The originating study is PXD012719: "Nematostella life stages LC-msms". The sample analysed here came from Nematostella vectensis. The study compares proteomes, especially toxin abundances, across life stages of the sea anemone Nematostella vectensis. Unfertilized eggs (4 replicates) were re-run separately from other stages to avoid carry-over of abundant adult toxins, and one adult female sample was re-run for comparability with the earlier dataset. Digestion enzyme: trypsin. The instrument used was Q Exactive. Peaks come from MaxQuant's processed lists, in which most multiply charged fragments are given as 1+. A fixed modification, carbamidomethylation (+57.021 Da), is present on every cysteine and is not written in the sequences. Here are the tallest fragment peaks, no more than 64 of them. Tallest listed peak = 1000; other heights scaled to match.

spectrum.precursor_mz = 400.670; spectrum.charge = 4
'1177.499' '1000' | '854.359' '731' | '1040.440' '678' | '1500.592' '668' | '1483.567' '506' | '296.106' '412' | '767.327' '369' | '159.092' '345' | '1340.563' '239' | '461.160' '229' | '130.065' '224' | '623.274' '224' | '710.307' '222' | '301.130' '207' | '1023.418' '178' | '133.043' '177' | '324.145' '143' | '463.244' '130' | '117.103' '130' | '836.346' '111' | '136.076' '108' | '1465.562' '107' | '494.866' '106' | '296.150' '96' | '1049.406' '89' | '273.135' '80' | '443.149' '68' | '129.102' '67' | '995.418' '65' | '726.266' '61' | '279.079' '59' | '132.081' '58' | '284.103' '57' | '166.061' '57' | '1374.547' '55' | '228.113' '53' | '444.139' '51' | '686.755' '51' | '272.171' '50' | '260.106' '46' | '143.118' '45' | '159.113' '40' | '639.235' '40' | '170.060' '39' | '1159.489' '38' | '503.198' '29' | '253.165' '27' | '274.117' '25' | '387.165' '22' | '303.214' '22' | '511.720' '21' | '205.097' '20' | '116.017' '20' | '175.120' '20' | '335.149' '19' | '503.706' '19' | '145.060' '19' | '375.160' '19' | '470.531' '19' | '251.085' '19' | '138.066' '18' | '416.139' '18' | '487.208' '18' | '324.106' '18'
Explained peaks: none
Sequences that fit: no reliable match
Neutral mass: 1598.651 Da